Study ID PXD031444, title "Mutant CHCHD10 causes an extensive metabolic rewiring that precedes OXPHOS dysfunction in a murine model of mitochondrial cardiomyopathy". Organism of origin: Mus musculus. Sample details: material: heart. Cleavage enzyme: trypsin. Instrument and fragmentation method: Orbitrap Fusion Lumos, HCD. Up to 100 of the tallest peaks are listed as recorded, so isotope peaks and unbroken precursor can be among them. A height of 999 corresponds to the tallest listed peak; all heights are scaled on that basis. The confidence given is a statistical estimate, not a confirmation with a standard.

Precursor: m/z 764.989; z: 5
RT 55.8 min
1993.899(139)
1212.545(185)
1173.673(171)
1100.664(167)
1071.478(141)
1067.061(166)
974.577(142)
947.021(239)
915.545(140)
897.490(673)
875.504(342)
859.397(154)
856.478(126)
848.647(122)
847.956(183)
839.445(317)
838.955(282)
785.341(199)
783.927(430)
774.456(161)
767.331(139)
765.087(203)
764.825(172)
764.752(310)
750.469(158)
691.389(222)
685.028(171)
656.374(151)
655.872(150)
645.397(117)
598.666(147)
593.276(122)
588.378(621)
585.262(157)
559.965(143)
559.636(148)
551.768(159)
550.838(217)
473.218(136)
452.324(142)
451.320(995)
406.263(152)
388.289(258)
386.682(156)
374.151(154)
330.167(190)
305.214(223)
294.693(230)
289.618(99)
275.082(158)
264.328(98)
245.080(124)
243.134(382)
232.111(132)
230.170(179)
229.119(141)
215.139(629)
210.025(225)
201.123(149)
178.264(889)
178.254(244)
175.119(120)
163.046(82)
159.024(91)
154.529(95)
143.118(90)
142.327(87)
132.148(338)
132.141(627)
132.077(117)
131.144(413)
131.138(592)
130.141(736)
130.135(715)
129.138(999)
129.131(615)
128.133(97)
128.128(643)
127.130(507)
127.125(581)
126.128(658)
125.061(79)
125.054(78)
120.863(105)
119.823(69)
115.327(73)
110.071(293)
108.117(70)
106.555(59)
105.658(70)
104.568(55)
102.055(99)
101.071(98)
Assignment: IESSSSHVAEGQTLDLNC[+57.0215]VVQGQAHAQVTWHK[+304.2071] (99%)
Modifications: carbamidomethylation on C18 and a TMTpro tag on K32; Monoisotopic mass: 3819.8923 Da; Order not fixed by the main ion series: I1-E2, S4-Q12, T13-N17, G22-Q23, A26-Q27
Assigned peaks: Imm-Q 101.071; Imm-E 102.055; Imm-H 110.071; reporter 126.128; reporter 127.125; reporter 127.130; reporter 128.128; reporter 128.133; reporter 129.131; reporter 129.138; reporter 130.135; reporter 130.141; reporter 131.138; reporter 131.144; reporter 132.141; reporter 132.148; int. VT 201.123; a2 215.139; int. LD 229.119; b2 243.134; int. NC[+57.0215] 275.082; y2^2 294.693; intact tag 305.214; b3 330.167; int. NC[+57.0215]V 374.151; y1 451.320; y1+i 452.324; int. NC[+57.0215]VV 473.218; y2 588.378; y13^3 598.666; y8^2 655.872; y8^2+i 656.374; y15^3 685.028; y9^2 691.389; y3 774.456; y11^2 783.927; y12-H2O^2 838.955; y12-NH3^2 839.445; y12^2 847.956; y4 875.504; y13^2 897.490; y14^2 947.021; y5 974.577; y7 1173.673; b12 1212.545